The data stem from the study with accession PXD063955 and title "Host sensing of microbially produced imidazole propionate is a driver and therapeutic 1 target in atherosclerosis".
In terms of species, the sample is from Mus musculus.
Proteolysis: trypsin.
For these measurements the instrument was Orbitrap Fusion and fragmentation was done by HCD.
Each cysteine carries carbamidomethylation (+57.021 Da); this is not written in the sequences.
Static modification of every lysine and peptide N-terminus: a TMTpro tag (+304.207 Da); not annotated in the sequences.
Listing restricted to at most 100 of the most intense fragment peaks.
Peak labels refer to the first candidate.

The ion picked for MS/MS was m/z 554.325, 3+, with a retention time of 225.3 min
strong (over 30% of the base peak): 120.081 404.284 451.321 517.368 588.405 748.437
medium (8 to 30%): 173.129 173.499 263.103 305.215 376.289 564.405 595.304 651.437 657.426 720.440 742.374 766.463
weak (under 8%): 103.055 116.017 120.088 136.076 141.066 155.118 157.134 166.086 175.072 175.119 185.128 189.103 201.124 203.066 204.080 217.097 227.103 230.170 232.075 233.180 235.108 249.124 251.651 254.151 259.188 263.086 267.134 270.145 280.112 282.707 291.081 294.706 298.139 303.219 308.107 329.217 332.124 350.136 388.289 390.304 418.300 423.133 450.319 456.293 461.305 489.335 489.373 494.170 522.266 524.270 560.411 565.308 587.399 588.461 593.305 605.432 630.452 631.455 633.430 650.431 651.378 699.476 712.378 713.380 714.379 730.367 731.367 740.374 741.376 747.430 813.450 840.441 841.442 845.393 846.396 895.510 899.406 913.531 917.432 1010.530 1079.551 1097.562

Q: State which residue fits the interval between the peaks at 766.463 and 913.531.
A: The spacing of 147.068 matches phenylalanine (F), whose residue mass is 147.068.

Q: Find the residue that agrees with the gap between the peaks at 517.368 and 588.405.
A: A difference of 71.037 is observed; it matches alanine (A), residue mass 71.037.

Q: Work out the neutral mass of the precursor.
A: A neutral mass of 1659.953 Da follows from (m/z − 1.00728) × 3.

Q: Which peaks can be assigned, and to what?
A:
y1 +K: 451.321
y2 +L: 564.405
y2^2: 282.707
y3 +S: 651.437
y4 +D: 766.463
y5 +F: 913.531
b1 +V: 404.284
b2 +I: 517.368
b3 +A: 588.405
b4 +C: 748.437
b5 +F: 895.510
b6 +D: 1010.530
b7 +S: 1097.562
y3-H2O: 633.430
b7-H2O: 1079.551
a1: 376.289
a2: 489.373
a3: 560.411
a4: 720.440
IA-CO internal: 157.134
SL-CO internal: 173.129
DS-CO internal: 175.072
IA internal: 185.128
SL internal: 201.124
DS internal: 203.066
AC-CO internal: 204.080
AC internal: 232.075
FD-CO internal: 235.108
FD internal: 263.103
CF-CO internal: 280.112
CF internal: 308.107
FDS-H2O internal: 332.124
FDS internal: 350.136
CFD internal: 423.133
ACFD internal: 494.170
Imm-F: 120.081
cleaved tag: 305.215

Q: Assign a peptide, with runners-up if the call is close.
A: VIACFDSLK
Probability: 0.99
Other contenders: n/a

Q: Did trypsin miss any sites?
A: Zero missed sites.

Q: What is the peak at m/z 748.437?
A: mz=748.437; ion=b4; description=the first 4 residues (VIAC), charge 1+

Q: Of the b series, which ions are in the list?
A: b1, b2, b3, b4, b5, b6 and b7.